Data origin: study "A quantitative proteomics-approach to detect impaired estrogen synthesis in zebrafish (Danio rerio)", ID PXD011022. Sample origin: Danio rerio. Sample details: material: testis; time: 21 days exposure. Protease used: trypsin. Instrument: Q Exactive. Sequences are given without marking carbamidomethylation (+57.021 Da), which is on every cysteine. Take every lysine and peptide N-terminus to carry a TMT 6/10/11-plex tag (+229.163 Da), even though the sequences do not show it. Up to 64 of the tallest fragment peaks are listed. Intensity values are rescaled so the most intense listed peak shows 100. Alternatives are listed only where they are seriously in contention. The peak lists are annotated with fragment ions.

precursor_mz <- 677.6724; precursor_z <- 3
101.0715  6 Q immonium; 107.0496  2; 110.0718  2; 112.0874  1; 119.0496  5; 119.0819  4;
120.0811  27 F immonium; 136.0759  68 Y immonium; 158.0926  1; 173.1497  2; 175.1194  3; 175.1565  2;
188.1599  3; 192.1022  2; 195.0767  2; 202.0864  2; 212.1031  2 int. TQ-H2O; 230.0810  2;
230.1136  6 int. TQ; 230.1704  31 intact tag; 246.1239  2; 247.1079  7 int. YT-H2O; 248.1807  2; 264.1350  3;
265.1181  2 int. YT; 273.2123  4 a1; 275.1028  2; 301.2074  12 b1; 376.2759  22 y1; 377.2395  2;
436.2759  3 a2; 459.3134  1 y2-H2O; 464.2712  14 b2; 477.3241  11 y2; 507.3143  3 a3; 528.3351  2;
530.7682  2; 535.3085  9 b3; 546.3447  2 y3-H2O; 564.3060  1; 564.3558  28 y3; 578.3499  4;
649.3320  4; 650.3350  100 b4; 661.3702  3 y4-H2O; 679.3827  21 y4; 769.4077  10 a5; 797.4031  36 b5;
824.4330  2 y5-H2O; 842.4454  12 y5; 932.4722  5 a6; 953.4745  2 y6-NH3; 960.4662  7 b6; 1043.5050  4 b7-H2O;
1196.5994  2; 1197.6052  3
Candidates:
* AYADFYTQYDSTK, 99%
PTMs: only the fixed ones
Formula: C88[13C]8H137N17[15N]2O29
Matched intensity: 88%
Cleavages seen: 11 of 12
Taxon: Danio rerio
Order not shown by the fragments: T7-Q8